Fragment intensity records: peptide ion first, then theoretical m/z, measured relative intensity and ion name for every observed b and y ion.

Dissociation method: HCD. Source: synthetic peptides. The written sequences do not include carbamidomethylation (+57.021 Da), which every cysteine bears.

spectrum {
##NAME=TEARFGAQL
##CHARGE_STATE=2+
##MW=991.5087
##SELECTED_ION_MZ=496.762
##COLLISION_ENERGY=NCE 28
m/z,intensity,ion
132.102,2800,y1
231.098,6099,b2
260.160,900,y2
302.135,300,b3
331.198,100,y3
331.666,300,b6^2+
367.185,1200,b7^2+
431.214,2200,b8^2+
458.236,1600,b4
535.287,200,y5
605.304,700,b5
662.326,1600,b6
691.389,800,y6
733.363,10000,b7
762.426,8101,y7
861.421,5801,b8
891.468,900,y8
}

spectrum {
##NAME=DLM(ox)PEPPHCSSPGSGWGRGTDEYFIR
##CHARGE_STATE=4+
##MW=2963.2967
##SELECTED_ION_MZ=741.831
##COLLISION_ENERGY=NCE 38
m/z,intensity,ion
175.119,6289,y1
229.118,7095,b2
288.203,645,y2
376.154,2419,b3
421.706,484,y6^2+
435.271,645,y3
598.335,2419,y4
723.657,5645,y19^3+
727.377,5161,y5
728.852,484,y12^2+
756.008,2419,y20^3+
772.368,1129,y13^2+
788.359,7417,y21^3+
800.879,1613,y14^2+
842.404,968,y6
849.405,6934,y15^2+
892.921,2097,y16^2+
936.437,5483,y17^2+
943.452,645,y7
1000.473,2097,y8
1016.453,10000,y18^2+
1084.982,2581,y19^2+
1133.508,3547,y20^2+
1182.035,2097,y21^2+
}

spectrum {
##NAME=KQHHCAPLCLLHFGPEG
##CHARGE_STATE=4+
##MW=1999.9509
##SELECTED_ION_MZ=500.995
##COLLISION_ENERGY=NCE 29
m/z,intensity,ion
346.158,200,b5^2+
381.677,1500,b6^2+
394.220,200,b3
430.203,600,b7^2+
486.745,1400,b8^2+
499.252,1300,b12^3+
531.279,300,b4
548.275,600,b13^3+
566.761,800,b9^2+
567.282,10000,b14^3+
599.633,200,b15^3+
623.303,800,b10^2+
642.647,1200,b16^3+
679.845,800,b11^2+
748.374,700,b12^2+
756.367,100,y7
762.346,500,b6
821.908,100,b13^2+
850.419,700,b14^2+
}

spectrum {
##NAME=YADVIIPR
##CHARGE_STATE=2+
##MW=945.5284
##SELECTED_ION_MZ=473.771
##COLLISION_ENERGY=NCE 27
m/z,intensity,ion
175.119,300,y1
235.108,3799,b2
272.172,1600,y2
350.135,4399,b3
385.256,2600,y3
449.203,800,b4
498.340,6802,y4
562.287,300,b5
597.408,3000,y5
712.435,10000,y6
783.472,3000,y7
}

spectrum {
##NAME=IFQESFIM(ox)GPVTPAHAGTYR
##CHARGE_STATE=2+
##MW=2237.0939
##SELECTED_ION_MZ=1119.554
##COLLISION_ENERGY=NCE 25
m/z,intensity,ion
175.119,1000,y1
389.218,1200,b3
496.251,1899,y4
567.289,3799,y5
605.293,1100,b5
704.347,1899,y6
752.361,2000,b6
817.411,1100,y15^2+
860.927,2700,y16^2+
865.445,1400,b7
872.437,10000,y8
925.449,2600,y17^2+
973.485,3999,y9
989.478,2400,y18^2+
1012.481,1600,b8
1063.012,1700,y19^2+
1069.502,1200,b9
1169.606,4299,y11
1226.628,8701,y12
1265.623,2000,b11
1366.671,2200,b12
1373.663,6299,y13
1486.747,1400,y14
1671.820,1500,b15
}

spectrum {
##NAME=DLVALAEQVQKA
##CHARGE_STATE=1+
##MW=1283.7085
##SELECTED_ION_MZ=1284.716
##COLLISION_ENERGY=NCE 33
m/z,intensity,ion
218.150,1200,y2
229.118,1700,b2
328.187,5298,b3
346.208,1200,y3
399.224,10000,b4
445.277,1600,y4
512.308,6299,b5
573.336,2200,y5
583.345,6201,b6
702.378,2000,y6
712.388,4099,b7
773.415,1700,y7
840.446,2300,b8
886.499,800,y8
939.515,2200,b9
957.536,900,y9
1056.605,200,y10
1067.573,100,b10
1169.689,200,y11
}